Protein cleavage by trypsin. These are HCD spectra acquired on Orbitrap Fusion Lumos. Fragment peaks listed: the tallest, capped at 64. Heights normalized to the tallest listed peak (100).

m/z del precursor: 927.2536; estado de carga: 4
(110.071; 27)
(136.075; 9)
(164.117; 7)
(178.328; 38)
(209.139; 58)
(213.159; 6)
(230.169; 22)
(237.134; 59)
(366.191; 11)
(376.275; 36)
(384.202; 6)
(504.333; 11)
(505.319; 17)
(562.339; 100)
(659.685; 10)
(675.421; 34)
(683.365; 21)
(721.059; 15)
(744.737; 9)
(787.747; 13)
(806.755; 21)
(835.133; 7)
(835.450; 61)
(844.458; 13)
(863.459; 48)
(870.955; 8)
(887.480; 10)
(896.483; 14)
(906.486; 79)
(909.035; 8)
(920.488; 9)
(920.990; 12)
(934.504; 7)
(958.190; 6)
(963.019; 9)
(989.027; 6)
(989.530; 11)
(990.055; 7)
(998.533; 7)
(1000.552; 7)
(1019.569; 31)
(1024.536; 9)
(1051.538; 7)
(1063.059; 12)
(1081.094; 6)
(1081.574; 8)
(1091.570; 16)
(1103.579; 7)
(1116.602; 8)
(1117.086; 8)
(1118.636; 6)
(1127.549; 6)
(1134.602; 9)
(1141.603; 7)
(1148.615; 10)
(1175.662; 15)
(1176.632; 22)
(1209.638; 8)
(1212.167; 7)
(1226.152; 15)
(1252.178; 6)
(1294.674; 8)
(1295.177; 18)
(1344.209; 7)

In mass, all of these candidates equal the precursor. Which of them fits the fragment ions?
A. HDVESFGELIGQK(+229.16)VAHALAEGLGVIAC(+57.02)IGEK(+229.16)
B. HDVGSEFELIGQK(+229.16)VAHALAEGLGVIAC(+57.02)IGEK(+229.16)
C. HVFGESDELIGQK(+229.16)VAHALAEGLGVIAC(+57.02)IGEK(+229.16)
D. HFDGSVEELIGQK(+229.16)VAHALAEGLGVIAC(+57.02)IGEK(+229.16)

HVFGESDELIGQK(+229.16)VAHALAEGLGVIAC(+57.02)IGEK(+229.16), choice C. Compare the matched b and y ions: 27 for A, 27 for B, 29 for C and 27 for D.

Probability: 0.99
Ions assigned: 376.275 -> y1, 505.319 -> y2, 562.339 -> y3, 675.421 -> y4, 835.450 -> y5, 906.486 -> y6, 1019.569 -> y7, 1118.636 -> y8, 1175.662 -> y9, 237.134 -> b2, 384.202 -> b3, 1127.549 -> b10, 920.488 -> b15^2, 989.027 -> b16^2, 659.685 -> b16^3, 1024.536 -> b17^2, 683.365 -> b17^3, 1081.094 -> b18^2, 721.059 -> b18^3, 1116.602 -> b19^2, 744.737 -> b19^3, 787.747 -> b20^3, 1209.638 -> b21^2, 806.755 -> b21^3, 844.458 -> b22^3, 1294.674 -> b23^2, 863.459 -> b23^3, 1344.209 -> b24^2, 896.483 -> b24^3, 366.191 -> b3-H2O, 209.139 -> a2, 213.159 -> internal VI, 110.071 -> imm(H), 230.169 -> whole tag, 920.990 -> b15^2 M+1, 989.530 -> b16^2 M+1, 1295.177 -> b23^2 M+1